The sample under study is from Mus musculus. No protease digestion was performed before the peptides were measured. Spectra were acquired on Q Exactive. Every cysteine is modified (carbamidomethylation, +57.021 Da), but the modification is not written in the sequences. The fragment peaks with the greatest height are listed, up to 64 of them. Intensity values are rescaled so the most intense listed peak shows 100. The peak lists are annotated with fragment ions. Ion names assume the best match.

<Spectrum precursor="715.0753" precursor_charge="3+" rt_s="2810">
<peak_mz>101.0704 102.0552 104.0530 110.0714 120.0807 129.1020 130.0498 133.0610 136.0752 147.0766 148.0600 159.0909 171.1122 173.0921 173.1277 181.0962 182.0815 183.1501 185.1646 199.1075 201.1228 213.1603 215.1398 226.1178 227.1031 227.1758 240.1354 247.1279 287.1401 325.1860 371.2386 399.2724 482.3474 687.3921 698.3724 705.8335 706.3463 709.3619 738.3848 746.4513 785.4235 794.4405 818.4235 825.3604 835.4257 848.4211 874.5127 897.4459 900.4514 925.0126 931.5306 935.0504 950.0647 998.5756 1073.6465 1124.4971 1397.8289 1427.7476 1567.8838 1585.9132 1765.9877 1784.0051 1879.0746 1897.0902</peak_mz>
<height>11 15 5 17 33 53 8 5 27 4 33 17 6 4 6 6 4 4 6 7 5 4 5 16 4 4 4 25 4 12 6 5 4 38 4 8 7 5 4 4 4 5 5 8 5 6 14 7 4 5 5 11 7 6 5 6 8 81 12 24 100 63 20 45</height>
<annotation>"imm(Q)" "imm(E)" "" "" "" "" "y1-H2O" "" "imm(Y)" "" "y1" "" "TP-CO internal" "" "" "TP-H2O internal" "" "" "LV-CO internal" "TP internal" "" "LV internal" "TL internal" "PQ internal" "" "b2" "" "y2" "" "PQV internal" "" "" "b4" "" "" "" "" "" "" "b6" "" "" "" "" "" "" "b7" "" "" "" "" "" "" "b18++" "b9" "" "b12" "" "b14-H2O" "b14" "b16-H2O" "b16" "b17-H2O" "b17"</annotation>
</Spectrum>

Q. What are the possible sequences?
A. ILVRYTQKAPQVSTPTLVE (99%)

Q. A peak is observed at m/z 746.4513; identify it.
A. Peak at m/z 746.4513, assigned b6: the first 6 residues (ILVRYT), charge 1+.

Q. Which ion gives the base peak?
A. m/z 1765.9877: b16-H2O, the first 16 residues (ILVRYTQKAPQVSTPT), charge 1+ after loss of water.

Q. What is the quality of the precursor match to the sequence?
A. The theoretical value, m/z 715.0756, yields a relative error of -0.4 ppm.